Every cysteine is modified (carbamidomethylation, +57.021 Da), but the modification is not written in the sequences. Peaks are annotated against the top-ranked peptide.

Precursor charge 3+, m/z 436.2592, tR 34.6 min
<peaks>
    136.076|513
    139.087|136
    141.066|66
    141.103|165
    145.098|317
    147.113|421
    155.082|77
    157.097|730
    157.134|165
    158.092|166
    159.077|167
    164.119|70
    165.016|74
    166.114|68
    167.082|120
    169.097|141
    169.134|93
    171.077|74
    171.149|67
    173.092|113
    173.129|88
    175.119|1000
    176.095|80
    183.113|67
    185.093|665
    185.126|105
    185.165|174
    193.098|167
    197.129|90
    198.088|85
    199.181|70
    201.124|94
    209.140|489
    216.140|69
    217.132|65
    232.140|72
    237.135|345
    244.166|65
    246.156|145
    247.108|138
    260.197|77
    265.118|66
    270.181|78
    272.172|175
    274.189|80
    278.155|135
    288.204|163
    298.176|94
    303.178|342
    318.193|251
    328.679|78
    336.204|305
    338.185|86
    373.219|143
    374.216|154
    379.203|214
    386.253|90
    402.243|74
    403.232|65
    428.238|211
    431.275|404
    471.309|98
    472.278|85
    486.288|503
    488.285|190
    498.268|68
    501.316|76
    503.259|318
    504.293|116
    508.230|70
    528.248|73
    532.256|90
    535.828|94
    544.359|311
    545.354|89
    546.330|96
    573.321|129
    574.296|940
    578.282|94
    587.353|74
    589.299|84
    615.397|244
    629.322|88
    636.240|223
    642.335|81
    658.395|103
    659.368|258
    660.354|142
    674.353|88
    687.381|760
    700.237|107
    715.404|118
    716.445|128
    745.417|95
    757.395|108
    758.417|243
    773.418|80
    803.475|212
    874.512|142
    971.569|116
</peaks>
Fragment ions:
175.119 y1 +R
232.140 y2 +G
303.178 y3 +A
431.275 y4 +K
216.140 y4 2+
544.359 y5 +L
615.397 y6 +A
716.445 y7 +T
803.475 y8 +S
402.243 y8 2+
874.512 y9 +A
971.569 y10 +P
486.288 y10 2+
237.135 b2 +HV
336.204 b3 +V
217.132 b4 2+ +P
504.293 b5 +A
158.092 y1-NH3
318.193 b3-H2O
573.321 b6-H2O
209.140 a2
Leading candidate: HVVPASTALKAGR
Estimated probability: 99%
Mods: none
Calculated monoisotopic mass: 1305.7517 Da
Precursor mass error: +3.1 ppm
Intensity explained: 30%
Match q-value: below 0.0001
Measured neutral mass: 1305.756 Da

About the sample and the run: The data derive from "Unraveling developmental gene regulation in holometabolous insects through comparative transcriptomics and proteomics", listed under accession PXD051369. The specimen is from Bombyx mori. The sample: material: whole animal; time: pupa, day 3 post-pupation; stage: pupa. Protease used: trypsin. Instrument and fragmentation method: Orbitrap Exploris 480, HCD.